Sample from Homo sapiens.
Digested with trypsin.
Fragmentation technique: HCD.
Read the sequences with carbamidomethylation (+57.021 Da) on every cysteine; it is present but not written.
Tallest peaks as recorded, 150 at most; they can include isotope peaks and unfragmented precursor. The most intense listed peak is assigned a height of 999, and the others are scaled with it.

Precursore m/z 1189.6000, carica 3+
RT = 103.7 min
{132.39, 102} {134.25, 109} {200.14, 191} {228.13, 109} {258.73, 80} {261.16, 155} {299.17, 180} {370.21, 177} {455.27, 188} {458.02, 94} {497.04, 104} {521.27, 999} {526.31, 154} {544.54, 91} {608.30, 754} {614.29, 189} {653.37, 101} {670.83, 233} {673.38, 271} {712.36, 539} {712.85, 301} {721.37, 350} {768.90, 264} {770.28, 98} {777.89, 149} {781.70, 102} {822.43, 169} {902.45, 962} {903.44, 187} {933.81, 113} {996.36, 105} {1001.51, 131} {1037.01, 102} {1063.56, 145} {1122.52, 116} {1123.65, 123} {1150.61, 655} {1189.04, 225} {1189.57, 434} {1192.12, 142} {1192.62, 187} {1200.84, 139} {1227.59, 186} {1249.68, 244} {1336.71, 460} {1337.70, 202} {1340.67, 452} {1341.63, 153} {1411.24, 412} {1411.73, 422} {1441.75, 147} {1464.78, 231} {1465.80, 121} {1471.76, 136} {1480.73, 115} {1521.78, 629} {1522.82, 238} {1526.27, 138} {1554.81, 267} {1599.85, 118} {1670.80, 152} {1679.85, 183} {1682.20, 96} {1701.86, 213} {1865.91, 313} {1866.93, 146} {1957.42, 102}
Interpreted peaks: [(261.16, "y2 +NK"), (521.27, "y4 +PY"), (608.30, "y5 +S"), (822.43, "y7 +TL"), (1063.56, "y9 +LQ"), (1150.61, "y10 +S"), (1249.68, "y11 +V"), (1336.71, "y12 +S"), (1464.78, "y14 +GA"), (1521.78, "y15 +G"), (1679.85, "y17 +SA"), (1865.91, "y19 +GE"), (455.27, "b4"), (526.31, "b5 +A"), (673.38, "b6 +F"), (902.45, "b9 +GGD"), (1227.59, "b12 +PNN"), (614.29, "b12²⁺"), (1340.67, "b13 +I"), (670.83, "b13²⁺"), (1441.75, "b14 +T"), (721.37, "b14²⁺"), (1554.81, "b15 +L"), (777.89, "b15²⁺"), (1701.86, "b16 +F"), (712.36, "b14-H2O²⁺"), (712.85, "b14-NH3²⁺"), (768.90, "b15-H2O²⁺"), (1471.76, "b30-NH3²⁺"), (200.14, "internal NI-CO"), (228.13, "internal NI"), (299.17, "internal NIA"), (370.21, "internal NIAA"), (1337.70, "y12+i"), (1465.80, "y14+i"), (1866.93, "y19+i")]
Putative IDs:
- RNIAAFGGDPNNITLFGESAGGASVSLQTLSPYNK [high]
Mods: none
Precursor error: -0.5 ppm
Intensity explained: 70%
Cleavages seen: 20 of 34
Protein's organism: Homo sapiens